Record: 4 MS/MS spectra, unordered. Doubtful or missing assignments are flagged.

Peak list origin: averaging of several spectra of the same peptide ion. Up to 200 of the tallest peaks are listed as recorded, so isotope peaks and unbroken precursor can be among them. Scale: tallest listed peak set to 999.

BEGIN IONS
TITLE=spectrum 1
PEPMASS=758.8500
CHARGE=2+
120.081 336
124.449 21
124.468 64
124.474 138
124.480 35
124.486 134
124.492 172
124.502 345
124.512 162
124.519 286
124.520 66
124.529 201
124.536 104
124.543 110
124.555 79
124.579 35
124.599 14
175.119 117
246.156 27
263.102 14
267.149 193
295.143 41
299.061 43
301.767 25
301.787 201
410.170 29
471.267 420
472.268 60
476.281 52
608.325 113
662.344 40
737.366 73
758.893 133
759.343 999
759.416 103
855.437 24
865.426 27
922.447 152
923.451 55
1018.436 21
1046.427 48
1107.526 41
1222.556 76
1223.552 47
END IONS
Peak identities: 175.119 [y1+] | 246.156 [y2+] | 471.267 [y4+] | 608.325 [y5+] | 737.366 [y6+] | 865.426 [y7+] | 922.447 [y8+] | 1107.526 [y10+] | 1222.556 [y11+] | 295.143 [b2+] | 410.170 [b3+] | 1046.427 [b9+] | 267.149 [a2+] | 1018.436 [a9+] | 263.102 [internal FD] | 120.081 [Imm-F] | 472.268 [y4+ isotope] | 923.451 [y8+ isotope] | 1223.552 [y11+ isotope]
Shortlist:
* FFDGQGQEHPQAR - 99%
Order not shown by the fragments: G4-Q5, P10-Q11

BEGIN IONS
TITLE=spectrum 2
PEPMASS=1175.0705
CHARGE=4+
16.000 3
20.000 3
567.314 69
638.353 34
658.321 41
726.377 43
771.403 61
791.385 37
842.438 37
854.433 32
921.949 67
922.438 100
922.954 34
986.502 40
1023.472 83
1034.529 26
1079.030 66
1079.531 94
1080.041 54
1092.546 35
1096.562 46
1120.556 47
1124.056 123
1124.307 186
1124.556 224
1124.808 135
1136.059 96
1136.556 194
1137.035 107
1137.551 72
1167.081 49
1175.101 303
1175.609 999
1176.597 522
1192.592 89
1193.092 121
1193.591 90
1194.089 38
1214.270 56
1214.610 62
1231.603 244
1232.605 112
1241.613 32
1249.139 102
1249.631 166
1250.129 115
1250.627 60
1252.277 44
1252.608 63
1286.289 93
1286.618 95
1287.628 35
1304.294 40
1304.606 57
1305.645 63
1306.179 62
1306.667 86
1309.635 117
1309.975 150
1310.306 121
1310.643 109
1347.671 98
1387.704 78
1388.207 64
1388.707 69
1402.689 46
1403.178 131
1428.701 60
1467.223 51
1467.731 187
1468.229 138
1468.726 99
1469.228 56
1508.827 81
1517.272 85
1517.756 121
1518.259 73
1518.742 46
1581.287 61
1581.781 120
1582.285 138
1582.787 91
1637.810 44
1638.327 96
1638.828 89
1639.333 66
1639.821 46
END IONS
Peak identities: 1096.562 [y9+] | 1387.704 [y11+] | 921.949 [y15++] | 1079.030 [y18++] | 1136.059 [y19++] | 1192.592 [y20++] | 1249.139 [y21++] | 1305.645 [y22++] | 1467.223 [y24++] | 1581.287 [y26++] | 1637.810 [y27++] | 1252.277 [y31+++] | 1309.635 [y33+++] | 1124.056 [y38++++] | 658.321 [b6+] | 771.403 [b7+] | 842.438 [b8+] | 1241.613 [y10-H2O+] | 1467.731 [b26-H2O++] | 567.314 [internal PIDQL] | 638.353 [internal PIDQLA] | 922.438 [y15++ isotope] | 922.954 [y15++ 2nd isotope] | 1079.531 [y18++ isotope] | 1080.041 [y18++ 2nd isotope] | 1124.307 [y38++++ isotope] | 1124.556 [y38++++ 2nd isotope] | 1124.808 [y38++++ 3rd isotope] | 1136.556 [y19++ isotope] | 1193.092 [y20++ isotope] | 1193.591 [y20++ 2nd isotope] | 1194.089 [y20++ 3rd isotope] | 1249.631 [y21++ isotope] | 1250.129 [y21++ 2nd isotope] | 1250.627 [y21++ 3rd isotope] | 1252.608 [y31+++ isotope] | 1309.975 [y33+++ isotope] | 1310.306 [y33+++ 2nd isotope] | 1310.643 [y33+++ 3rd isotope] | 1388.707 [y11+ isotope] | 1468.229 [b26-H2O++ isotope] | 1468.726 [b26-H2O++ 2nd isotope] | 1469.228 [b26-H2O++ 3rd isotope] | 1581.781 [y26++ isotope] | 1582.285 [y26++ 2nd isotope] | 1582.787 [y26++ 3rd isotope] | 1638.327 [y27++ isotope] | 1638.828 [y27++ 2nd isotope] | 1639.333 [y27++ 3rd isotope]
Shortlist:
* GFPIDQLATDSN[Deamidated]YLEVC[Carbamidomethyl]YILLNGEKPTQEQYDEFKTTVTR - 85%
Order not shown by the fragments: G1-F2, P3-Q6, D10-Y13, E15-V16, C17-Y18, G23-K25, P26-E29, Q30-Y31, D32-R40

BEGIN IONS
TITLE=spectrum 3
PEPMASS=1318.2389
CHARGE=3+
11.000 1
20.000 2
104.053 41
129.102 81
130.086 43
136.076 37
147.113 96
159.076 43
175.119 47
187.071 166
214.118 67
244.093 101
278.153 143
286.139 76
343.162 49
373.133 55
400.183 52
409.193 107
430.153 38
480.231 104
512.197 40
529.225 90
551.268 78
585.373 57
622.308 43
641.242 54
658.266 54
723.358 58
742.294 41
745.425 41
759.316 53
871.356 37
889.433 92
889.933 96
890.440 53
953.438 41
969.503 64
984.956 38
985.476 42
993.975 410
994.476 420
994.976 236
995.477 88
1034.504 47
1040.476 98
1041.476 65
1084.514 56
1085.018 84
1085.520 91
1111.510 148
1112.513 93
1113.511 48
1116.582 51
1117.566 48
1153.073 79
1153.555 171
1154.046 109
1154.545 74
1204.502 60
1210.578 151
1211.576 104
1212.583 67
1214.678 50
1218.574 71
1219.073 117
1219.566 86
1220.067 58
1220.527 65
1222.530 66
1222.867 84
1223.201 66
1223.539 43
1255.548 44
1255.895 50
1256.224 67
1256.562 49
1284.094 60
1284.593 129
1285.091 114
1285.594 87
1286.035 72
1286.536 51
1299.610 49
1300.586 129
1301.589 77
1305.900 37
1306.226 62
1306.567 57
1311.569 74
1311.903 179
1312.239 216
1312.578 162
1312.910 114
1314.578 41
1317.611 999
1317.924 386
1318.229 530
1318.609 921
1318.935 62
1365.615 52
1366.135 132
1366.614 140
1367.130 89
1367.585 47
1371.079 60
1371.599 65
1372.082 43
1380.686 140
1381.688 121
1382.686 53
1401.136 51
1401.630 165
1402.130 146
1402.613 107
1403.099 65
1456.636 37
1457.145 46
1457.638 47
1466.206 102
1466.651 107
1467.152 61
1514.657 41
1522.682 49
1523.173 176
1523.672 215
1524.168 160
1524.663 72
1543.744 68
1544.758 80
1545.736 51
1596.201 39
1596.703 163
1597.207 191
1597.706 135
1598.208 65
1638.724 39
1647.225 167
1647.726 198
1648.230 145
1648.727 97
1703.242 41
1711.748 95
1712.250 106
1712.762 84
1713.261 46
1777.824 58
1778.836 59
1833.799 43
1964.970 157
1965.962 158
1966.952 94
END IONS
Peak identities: 147.113 [y1+] | 278.153 [y2+] | 409.193 [y3+] | 480.231 [y4+] | 551.268 [y5+] | 622.308 [y6+] | 723.358 [y7+] | 953.438 [y9+] | 1040.476 [y10+] | 1111.510 [y11+] | 1210.578 [y12+] | 1380.686 [y14+] | 1543.744 [y15+] | 889.433 [y17++] | 1084.514 [y21++] | 1218.574 [y23++] | 129.102 [y1-H2O+] | 130.086 [y1-NH3+] | 1318.229 [p+++] | 214.118 [internal AAA] | 286.139 [internal TSP] | 104.053 [Imm-M] | 136.076 [Imm-Y] | 889.933 [y17++ isotope] | 890.440 [y17++ 2nd isotope] | 1041.476 [y10+ isotope] | 1085.018 [y21++ isotope] | 1085.520 [y21++ 2nd isotope] | 1112.513 [y11+ isotope] | 1113.511 [y11+ 2nd isotope] | 1211.576 [y12+ isotope] | 1212.583 [y12+ 2nd isotope] | 1219.073 [y23++ isotope] | 1219.566 [y23++ 2nd isotope] | 1220.067 [y23++ 3rd isotope] | 1381.688 [y14+ isotope] | 1382.686 [y14+ 2nd isotope] | 1544.758 [y15+ isotope]
Shortlist:
* GDVN[Deamidated]EETFNEAYM[Oxidation]MHTTTSPHYGIVASTETAAAMMK - 45%
* GDVNEETFN[Deamidated]EAYM[Oxidation]MHTTTSPHYGIVASTETAAAMMK - 40%
* GDVN[Deamidated]EETFNEAYMM[Oxidation]HTTTSPHYGIVASTETAAAMMK - 5%
Too few site-determining ions to place the modification firmly.

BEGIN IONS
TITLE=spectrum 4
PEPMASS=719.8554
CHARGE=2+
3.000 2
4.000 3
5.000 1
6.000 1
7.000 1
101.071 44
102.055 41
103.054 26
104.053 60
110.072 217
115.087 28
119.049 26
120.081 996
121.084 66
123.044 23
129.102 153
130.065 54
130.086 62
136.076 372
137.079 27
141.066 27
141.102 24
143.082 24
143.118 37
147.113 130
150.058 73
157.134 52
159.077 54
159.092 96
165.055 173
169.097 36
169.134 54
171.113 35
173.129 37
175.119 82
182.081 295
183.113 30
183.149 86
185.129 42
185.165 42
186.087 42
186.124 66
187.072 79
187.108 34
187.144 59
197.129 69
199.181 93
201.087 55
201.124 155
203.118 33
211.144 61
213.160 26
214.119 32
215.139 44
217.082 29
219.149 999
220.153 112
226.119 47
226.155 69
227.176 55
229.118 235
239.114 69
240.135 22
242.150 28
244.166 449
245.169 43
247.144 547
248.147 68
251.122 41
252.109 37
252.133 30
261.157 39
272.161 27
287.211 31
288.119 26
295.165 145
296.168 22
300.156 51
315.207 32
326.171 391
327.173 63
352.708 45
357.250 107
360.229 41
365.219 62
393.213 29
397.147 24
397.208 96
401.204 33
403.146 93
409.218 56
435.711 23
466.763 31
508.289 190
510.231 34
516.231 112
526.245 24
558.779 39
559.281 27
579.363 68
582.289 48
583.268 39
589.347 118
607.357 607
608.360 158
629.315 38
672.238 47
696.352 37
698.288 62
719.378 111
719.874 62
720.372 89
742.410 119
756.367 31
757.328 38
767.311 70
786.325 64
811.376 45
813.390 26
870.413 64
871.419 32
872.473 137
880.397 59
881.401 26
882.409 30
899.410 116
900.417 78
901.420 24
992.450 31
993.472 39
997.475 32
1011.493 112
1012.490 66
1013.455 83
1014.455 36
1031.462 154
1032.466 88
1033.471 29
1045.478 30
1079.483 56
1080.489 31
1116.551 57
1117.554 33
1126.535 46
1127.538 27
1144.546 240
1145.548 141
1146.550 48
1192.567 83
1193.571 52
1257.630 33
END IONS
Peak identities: 182.081 [y1+] | 295.165 [y2+] | 992.450 [y9+] | 1079.483 [y10+] | 1192.567 [y11+] | 247.144 [b2+] | 360.229 [b3+] | 756.367 [b7+] | 813.390 [b8+] | 1031.462 [b10+] | 516.231 [b10++] | 1144.546 [b11+] | 1257.630 [b12+] | 629.315 [b12++] | 882.409 [b9-H2O+] | 1013.455 [b10-H2O+] | 1126.535 [b11-H2O+] | 219.149 [a2+] | 1116.551 [a11+] | 173.129 [internal LS-CO] | 183.113 [internal LS-H2O] | 185.165 [internal VL-CO] | 199.181 [internal LI-CO] | 201.124 [internal LS] | 213.160 [internal VL] | 227.176 [internal LI] | 252.109 [internal GHG] | 397.147 [internal SN[Deamidated]GH] | 104.053 [Imm-M] | 110.072 [Imm-H] | 120.081 [Imm-F] | 136.076 [Imm-Y] | 121.084 [Imm-F isotope] | 137.079 [Imm-Y isotope] | 220.153 [a2+ isotope] | 248.147 [b2+ isotope] | 296.168 [y2+ isotope] | 1014.455 [b10-H2O+ isotope] | 1032.466 [b10+ isotope] | 1033.471 [b10+ 2nd isotope] | 1080.489 [y10+ isotope] | 1117.554 [a11+ isotope] | 1127.538 [b11-H2O+ isotope] | 1145.548 [b11+ isotope] | 1146.550 [b11+ 2nd isotope] | 1193.571 [y11+ isotope]
Shortlist:
* FVLSN[Deamidated]GHGSMLIY - 99%
Order not shown by the fragments: F1-V2, N5-H7, S9-M10

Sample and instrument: Sample source (organism): Escherichia coli. Peptide fragmentation: HCD.